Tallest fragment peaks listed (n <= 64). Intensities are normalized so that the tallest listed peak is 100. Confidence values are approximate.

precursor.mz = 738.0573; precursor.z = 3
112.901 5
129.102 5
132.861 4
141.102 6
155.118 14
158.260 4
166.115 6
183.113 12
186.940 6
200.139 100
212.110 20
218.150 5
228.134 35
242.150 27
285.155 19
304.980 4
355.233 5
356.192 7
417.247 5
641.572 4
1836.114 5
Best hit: NIGAILQTDQAEADKNIAQAK (90%)
Molecular formula: C93H158N28O34; Mass error: +0.2 ppm; Intensity explained: 70%; Bonds covered: 5 of 20; Protein: Flotillin-like protein FloA (floA, P54466); Protein positions: 230-250; Taxon: Bacillus subtilis
Fragment annotation:
* 129.102 = y1-H2O
* 200.139 = a2
* 218.150 = y2
* 228.134 = b2
* 242.150 = int LQ
* 285.155 = b3
* 355.233 = int ILQ
* 356.192 = b4
* 417.247 = y4

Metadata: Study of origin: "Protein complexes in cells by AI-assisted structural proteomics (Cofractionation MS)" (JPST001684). The sample was obtained from Bacillus subtilis subsp. subtilis str. 168. Sample details: strain: 168. Proteins were subjected to digestion with trypsin. The experiment used Q Exactive as its mass spectrometer.